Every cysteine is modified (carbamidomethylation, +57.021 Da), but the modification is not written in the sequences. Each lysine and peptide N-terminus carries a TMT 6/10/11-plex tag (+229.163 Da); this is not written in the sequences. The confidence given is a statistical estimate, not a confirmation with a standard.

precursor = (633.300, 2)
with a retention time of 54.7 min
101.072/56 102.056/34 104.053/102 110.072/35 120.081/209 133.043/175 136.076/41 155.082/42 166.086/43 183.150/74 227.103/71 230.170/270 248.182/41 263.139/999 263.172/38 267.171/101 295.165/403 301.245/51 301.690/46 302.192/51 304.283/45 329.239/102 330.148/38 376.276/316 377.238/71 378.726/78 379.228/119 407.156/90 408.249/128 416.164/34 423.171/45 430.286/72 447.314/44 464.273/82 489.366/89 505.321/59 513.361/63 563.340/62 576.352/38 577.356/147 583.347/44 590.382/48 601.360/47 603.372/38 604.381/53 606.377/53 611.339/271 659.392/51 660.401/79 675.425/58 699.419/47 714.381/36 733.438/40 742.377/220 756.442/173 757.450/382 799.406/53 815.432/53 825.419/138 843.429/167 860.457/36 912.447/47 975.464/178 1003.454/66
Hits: {"FSFMTCPF": "near certain"}
Elemental formula: C57[13C]4H85N10[15N]O14S2
Calculated mass: 1264.5823 Da
Intensity explained: 45%
Bonds covered: 7 of 7
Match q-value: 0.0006
Species: Rattus norvegicus
Measured neutral mass: 1264.585 Da
Cleavage: one end was not made by the enzyme
Fragment ions: y_1+ = 166.09, y_2+ = 263.14, y_3+ = 423.17, b_1+ = 377.24, b_2+ = 464.27, b_3+ = 611.34, b_4+ = 742.38, b_5+ = 843.43, b_6+ = 1003.45, b_5-H2O+ = 825.42, a_3+ = 583.35, a_4+ = 714.38, a_5+ = 815.43, a_6+ = 975.46, imm. M = 104.05, imm. F = 120.08, imm. C(cam) = 133.04, intact tag = 230.17

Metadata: Sampled organism(s): Rattus norvegicus. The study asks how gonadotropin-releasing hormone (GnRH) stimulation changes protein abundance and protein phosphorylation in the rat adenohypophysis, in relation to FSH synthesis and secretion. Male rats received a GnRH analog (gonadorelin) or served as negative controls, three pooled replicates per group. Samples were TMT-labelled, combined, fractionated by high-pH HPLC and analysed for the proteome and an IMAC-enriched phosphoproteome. Experimental condition: material: adenohypophysis; multiplexed conditions: negative control and GnRH (gonadorelin) treated. The peptides come from proteins digested with trypsin. MS2 spectra: HCD, acquired on Q Exactive HF.